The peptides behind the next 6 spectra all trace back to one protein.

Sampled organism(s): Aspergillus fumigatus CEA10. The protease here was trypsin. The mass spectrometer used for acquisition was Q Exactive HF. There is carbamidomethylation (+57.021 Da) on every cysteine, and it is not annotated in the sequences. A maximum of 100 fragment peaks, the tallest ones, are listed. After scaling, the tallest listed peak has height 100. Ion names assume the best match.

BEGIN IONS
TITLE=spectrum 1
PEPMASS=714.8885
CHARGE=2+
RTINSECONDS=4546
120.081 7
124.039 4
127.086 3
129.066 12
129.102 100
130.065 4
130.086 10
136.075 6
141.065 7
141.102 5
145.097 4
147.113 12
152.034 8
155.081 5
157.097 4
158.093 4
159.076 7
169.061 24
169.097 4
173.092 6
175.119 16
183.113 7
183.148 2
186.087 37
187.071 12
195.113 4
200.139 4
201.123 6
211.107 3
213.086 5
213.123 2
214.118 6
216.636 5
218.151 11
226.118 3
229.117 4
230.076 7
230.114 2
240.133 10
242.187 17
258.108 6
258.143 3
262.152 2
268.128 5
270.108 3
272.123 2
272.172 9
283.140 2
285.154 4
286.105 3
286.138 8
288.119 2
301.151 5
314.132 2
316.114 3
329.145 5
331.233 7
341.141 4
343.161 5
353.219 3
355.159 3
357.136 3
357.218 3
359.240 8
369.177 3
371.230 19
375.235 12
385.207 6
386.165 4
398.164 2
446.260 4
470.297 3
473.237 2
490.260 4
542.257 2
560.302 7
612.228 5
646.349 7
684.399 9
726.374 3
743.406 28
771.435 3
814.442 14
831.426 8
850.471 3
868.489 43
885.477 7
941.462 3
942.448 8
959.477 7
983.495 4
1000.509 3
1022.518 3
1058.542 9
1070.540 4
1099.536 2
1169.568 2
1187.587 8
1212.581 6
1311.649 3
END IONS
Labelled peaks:
147.113 y1
218.151 y2
331.233 y3
446.260 y4
560.302 y5
831.426 y8
959.477 y9
1058.542 y10
1187.587 y11
242.187 b2
371.230 b3
470.297 b4
129.102 y1-H2O
130.086 y1-NH3
200.139 y2-H2O
201.123 y2-NH3
941.462 y9-H2O
942.448 y9-NH3
1169.568 y11-H2O
353.219 b3-H2O
Leading candidate: LKEVQDGVNDLAK
P(correct): 0.99
Looks chimeric with: ADATSDPSPLDAIR [z=2] - y1 175.119, b2 187.071, b3 258.108, y3 359.240, y6 684.399, y7 771.435, y8 868.489, y10 1070.540

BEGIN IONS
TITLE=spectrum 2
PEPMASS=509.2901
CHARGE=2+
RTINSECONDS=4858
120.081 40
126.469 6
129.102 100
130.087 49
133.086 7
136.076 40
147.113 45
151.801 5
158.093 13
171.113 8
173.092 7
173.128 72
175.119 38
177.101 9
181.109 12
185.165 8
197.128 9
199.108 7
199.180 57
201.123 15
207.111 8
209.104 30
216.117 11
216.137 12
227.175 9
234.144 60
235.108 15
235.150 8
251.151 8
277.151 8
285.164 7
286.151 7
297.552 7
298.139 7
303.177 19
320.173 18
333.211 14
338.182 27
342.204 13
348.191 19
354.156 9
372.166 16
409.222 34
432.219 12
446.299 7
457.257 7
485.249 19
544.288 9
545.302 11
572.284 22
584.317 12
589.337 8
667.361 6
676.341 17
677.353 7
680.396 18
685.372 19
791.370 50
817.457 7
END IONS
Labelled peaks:
147.113 y1
234.144 y2
333.211 y3
446.299 y4
680.396 y6
817.457 y7
201.123 b2
338.182 b3
409.222 b4
572.284 b5
685.372 b6
129.102 y1-H2O
130.087 y1-NH3
216.137 y2-H2O
457.257 y8-NH3++
320.173 b3-H2O
667.361 b6-H2O
173.128 a2
544.288 a5
181.109 int HA-CO
207.111 int AY-CO
209.104 int HA
235.108 int AY
251.151 int LH
348.191 int AYL
372.166 int HAY
485.249 int LHAY
136.076 immonium Y
235.150 y2 iso1
Leading candidate: SLHAYLVSK
P(correct): 0.99

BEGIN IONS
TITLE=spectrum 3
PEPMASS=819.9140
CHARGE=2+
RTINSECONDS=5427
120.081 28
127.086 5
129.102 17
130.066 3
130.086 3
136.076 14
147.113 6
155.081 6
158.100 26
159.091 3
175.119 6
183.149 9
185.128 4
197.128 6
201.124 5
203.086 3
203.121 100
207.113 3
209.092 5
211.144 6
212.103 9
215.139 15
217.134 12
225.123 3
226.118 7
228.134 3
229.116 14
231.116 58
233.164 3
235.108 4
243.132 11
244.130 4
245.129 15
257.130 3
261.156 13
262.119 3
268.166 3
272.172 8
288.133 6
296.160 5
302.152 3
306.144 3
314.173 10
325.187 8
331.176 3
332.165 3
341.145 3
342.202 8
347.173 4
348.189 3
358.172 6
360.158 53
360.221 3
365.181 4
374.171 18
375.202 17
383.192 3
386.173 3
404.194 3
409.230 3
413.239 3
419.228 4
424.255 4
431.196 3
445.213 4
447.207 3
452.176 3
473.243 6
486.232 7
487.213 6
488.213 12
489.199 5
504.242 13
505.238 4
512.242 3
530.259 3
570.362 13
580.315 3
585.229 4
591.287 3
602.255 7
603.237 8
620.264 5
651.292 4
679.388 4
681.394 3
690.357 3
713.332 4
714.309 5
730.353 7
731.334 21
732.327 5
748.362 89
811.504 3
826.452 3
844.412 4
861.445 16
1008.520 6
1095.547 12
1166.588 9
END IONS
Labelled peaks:
147.113 y1
261.156 y2
375.202 y3
504.242 y4
748.362 y6
861.445 y7
1008.520 y8
1095.547 y9
1166.588 y10
231.116 b2
360.158 b3
473.243 b4
129.102 y1-H2O
130.086 y1-NH3
244.130 y2-NH3
358.172 y3-NH3
486.232 y4-H2O
487.213 y4-NH3
730.353 y6-H2O
731.334 y6-NH3
844.412 y7-NH3
203.121 a2
332.165 a3
183.149 int LP-CO
185.128 int LA
207.113 int SF-CO
211.144 int LP
215.139 int EL-CO
217.134 int PF-CO
225.123 int EL-H2O
235.108 int SF
243.132 int EL
245.129 int PF
288.133 int ASF-H2O
296.160 int ELA-H2O
306.144 int ASF
314.173 int ELA
342.202 int VEL
374.171 int PFE
413.239 int VELA
419.228 int LASF
488.213 int PFEN
602.255 int PFENN
120.081 immonium F
Leading candidate: MVELASFLPFENNK
P(correct): 0.99

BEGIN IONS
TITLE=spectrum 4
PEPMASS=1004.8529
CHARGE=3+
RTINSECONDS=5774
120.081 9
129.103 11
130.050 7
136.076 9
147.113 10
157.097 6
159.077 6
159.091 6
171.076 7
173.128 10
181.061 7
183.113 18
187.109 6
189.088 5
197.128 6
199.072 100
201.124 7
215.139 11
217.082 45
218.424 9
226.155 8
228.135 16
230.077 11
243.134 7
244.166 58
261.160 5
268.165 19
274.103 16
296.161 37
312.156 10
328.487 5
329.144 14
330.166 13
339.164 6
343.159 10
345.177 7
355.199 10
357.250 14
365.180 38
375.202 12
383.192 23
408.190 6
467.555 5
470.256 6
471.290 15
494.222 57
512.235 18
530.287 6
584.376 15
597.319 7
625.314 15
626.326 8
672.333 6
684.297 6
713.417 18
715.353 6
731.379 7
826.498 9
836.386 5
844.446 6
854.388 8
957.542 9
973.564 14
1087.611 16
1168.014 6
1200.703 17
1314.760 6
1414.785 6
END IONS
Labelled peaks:
147.113 y1
244.166 y2
357.250 y3
471.290 y4
584.376 y5
713.417 y6
826.498 y7
973.564 y8
1087.611 y9
1200.703 y10
296.161 b3
383.192 b4
512.235 b5
625.314 b6
854.388 b8
129.103 y1-H2O
226.155 y2-H2O
365.180 b4-H2O
494.222 b5-H2O
836.386 b8-H2O
268.165 a3
355.199 a4
597.319 a6
157.097 int GV
159.077 int AS
173.128 int LS-CO
183.113 int LS-H2O
187.109 int VS
189.088 int SE-CO
197.128 int TL-H2O
199.072 int SE-H2O
201.124 int LS
215.139 int TL
217.082 int SE
228.135 int IN
230.077 int ND
243.134 int EI
261.160 int FL
274.103 int SEG
312.156 int LSE-H2O
329.144 int NDV
330.166 int LSE
343.159 int IND
375.202 int INF
120.081 immonium F
Leading candidate: [-17.0265]-QALSEINDVSEGVASDTLINFLELNLPK
P(correct): 0.99

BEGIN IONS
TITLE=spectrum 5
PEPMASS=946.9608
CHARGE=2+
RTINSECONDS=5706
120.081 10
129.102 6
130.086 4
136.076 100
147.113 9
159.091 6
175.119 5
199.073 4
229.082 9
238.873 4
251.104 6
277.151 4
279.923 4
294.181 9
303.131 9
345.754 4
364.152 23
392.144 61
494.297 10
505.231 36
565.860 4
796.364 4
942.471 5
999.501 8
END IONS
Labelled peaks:
147.113 y1
294.181 y2
494.297 y4
942.471 y8
999.501 y9
229.082 b2
392.144 b3
505.231 b4
129.102 y1-H2O
130.086 y1-NH3
277.151 y2-NH3
364.152 a3
251.104 int YS
120.081 immonium F
136.076 immonium Y
Leading candidate: [+42.0106]-ADYLLFEGPMGYSIFK
P(correct): 0.99

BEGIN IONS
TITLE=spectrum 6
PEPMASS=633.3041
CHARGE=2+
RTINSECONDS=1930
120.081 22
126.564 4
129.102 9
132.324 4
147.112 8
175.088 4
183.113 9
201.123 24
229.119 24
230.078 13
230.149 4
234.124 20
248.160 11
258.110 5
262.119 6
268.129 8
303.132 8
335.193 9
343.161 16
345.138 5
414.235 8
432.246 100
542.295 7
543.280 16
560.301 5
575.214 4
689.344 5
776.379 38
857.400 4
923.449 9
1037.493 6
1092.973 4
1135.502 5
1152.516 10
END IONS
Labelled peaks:
147.112 y1
248.160 y2
335.193 y3
432.246 y4
560.301 y5
689.344 y6
776.379 y7
923.449 y8
1037.493 y9
1152.516 y10
229.119 b2
343.161 b3
129.102 y1-H2O
230.149 y2-H2O
414.235 y4-H2O
542.295 y5-H2O
543.280 y5-NH3
1135.502 y10-NH3
201.123 a2
230.078 int DN
234.124 int NF-CO
258.110 int EQ
262.119 int NF
345.138 int SEQ
120.081 immonium F
Leading candidate: IDNFSEQPSTK
P(correct): 0.99

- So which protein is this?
  Nucleolar protein 56 (NOP56, A0A229XR94).

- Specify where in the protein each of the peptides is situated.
  ADYLLFEGPMGYSIFK (2-17), LKEVQDGVNDLAK (29-41), MVELASFLPFENNK (45-58), QALSEINDVSEGVASDTLINFLELNLPK (59-86), SLHAYLVSK (287-295), IDNFSEQPSTK (389-399).

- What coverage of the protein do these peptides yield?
  A total of 91 of 522 residues (17%).